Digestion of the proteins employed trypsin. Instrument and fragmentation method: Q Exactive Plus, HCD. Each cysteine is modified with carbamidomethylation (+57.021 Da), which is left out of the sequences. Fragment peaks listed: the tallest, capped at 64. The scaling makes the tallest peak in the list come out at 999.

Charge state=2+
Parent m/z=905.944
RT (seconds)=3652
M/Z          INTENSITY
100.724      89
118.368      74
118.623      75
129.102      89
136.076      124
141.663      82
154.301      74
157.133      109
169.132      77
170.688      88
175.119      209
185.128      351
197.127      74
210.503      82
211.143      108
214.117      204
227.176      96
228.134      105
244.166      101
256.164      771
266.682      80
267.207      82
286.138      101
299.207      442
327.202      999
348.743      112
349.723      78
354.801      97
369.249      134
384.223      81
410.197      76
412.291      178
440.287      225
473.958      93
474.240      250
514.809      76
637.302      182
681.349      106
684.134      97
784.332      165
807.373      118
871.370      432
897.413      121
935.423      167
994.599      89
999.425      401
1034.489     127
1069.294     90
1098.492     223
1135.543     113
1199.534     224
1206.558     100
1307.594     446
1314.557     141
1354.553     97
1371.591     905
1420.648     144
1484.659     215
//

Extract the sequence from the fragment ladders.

With a charge of 2+, the precursor at m/z 905.944 amounts to 1809.873 Da as a neutral molecule.

y series, reading in from the C-terminus, initial value water plus a proton (19.018):
y1 175.119: +156.101 = R
y 474.240: +299.121 = unidentified residues
y 637.302: +163.062 = Y
y 784.332: +147.030 = M(+15.99)
y 871.370: +87.038 = S
y 999.425: +128.055 = Q
y 1098.492: +99.067 = V
y 1199.534: +101.042 = T
y 1314.557: +115.023 = D
y 1371.591: +57.034 = G
y 1484.659: +113.068 = L/I
MH+ - last y ion: 326.22 = unidentified residues

b series read N-terminus first; origin at a proton (1.007):
b2 185.128: +184.121 = perhaps A + L/I (order unknown)
b3 256.164: +71.036 = A
b4 327.202: +71.038 = A
b5 440.287: +113.085 = L/I

Putting the steps together: (184.121 Da)AALGDTVQSM[Oxidation]Y(299.121 Da)R. This is not a full sequence. L is written for L/I.

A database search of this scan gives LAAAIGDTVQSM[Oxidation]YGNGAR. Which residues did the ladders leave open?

The gap of 184.121 is LA, calculated 184.121.
The gap of 299.121 is GNGA, calculated 299.123.
Its calculated mass is 1809.868 Da, and the precursor gives 1809.873.

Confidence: secure
Peak annotations:
mz,ion
136.076,imm. Y
157.133,a2
175.119,y1
185.128,b2
214.117,internal-AAA
228.134,internal-VQ
256.164,b3
286.138,internal-IGD
299.207,a4
327.202,b4
412.291,a5
440.287,b5
474.240,y5
637.302,y6
784.332,y7
807.373,y8-64
871.370,y8
897.413,p-17^2
935.423,y9-64
999.425,y9
1098.492,y10
1135.543,y11-64
1199.534,y11
1307.594,y13-64
1314.557,y12
1354.553,y13-17
1371.591,y13
1484.659,y14